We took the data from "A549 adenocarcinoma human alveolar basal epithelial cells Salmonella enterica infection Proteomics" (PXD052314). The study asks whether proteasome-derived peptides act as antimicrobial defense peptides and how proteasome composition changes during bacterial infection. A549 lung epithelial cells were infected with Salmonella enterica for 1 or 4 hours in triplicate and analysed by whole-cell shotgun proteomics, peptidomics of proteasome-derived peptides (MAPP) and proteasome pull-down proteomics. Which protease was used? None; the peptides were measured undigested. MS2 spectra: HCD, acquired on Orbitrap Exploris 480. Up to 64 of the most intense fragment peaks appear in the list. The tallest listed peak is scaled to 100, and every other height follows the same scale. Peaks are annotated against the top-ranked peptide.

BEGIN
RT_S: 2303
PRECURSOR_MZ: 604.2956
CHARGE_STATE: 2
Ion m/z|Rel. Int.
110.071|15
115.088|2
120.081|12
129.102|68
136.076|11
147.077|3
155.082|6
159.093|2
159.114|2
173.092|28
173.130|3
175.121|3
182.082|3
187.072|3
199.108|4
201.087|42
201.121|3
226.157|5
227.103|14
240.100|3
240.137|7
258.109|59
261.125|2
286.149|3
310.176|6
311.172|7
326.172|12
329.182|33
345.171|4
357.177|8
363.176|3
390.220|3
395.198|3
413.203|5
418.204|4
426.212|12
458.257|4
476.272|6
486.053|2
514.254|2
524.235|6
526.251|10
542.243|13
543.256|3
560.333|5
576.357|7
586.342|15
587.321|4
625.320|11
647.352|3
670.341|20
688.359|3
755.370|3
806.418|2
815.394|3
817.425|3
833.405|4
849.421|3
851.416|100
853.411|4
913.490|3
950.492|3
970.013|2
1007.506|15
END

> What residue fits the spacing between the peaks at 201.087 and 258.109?
The step is 57.022; glycine (G) has residue mass 57.021 and matches it.

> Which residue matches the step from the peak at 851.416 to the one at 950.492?
The peaks are 99.076 apart, matching valine (V) with residue mass 99.068.

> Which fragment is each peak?
182.082 [y1], 310.176 [y2], 526.251 [y4], 625.320 [y5], 851.416 [y7], 426.212 [y7++], 950.492 [y8], 1007.506 [y9], 201.087 [b2], 258.109 [b3], 357.177 [b4], 833.405 [y7-H2O], 240.100 [b3-H2O], 173.092 [a2], 329.182 [a4], 187.072 [int(EG)], 199.108 [int(PE-CO)], 227.103 [int(PE)], 326.172 [int(VPE)], 413.203 [int(PEVS)], 542.243 [int(PEVSE)], 670.341 [int(PEVSEK)], 136.076 [immonium Y]

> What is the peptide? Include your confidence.
AEGVPEVSEKY, probability 0.99

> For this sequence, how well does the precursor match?
We calculate m/z 604.2957, so the error is -0.2 ppm.